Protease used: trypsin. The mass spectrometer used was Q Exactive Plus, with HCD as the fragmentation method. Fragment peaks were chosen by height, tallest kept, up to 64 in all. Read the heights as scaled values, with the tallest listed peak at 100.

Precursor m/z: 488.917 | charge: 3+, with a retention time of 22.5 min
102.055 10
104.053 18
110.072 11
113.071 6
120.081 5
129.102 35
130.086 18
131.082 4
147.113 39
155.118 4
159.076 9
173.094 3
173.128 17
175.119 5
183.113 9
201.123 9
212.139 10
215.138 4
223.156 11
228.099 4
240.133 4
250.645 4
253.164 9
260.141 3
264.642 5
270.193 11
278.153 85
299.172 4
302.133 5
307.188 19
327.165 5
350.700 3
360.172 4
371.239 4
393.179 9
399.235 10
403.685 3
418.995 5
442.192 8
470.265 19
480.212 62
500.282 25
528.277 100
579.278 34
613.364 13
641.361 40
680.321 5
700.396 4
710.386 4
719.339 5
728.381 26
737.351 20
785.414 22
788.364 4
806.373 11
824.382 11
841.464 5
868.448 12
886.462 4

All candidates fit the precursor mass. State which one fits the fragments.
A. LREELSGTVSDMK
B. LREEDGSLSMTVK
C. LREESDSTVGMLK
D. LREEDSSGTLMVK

Answer: A
The b and y ions that match come to 15 for A, 5 for B, 5 for C and 5 for D.

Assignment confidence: secure, 99%
Matched peaks:
147.113	y1
278.153	y2
393.179	y3
480.212	y4
579.278	y5
680.321	y6
737.351	y7
824.382	y8
270.193	b2
399.235	b3
528.277	b4
264.642	b4^2+
641.361	b5
785.414	b7
886.462	b8
129.102	y1-H2O
130.086	y1-NH3
260.141	y2-H2O
719.339	y7-H2O
360.172	y7-H2O^2+
806.373	y8-H2O
403.685	y8-H2O^2+
253.164	b2-NH3
710.386	b6-H2O
868.448	b8-H2O
371.239	a3
500.282	a4
613.364	a5
131.082	int. GT-CO
159.076	int. GT
173.128	int. LS-CO
183.113	int. LS-H2O
201.123	int. LS
302.133	int. VSD
102.055	imm E
104.053	imm M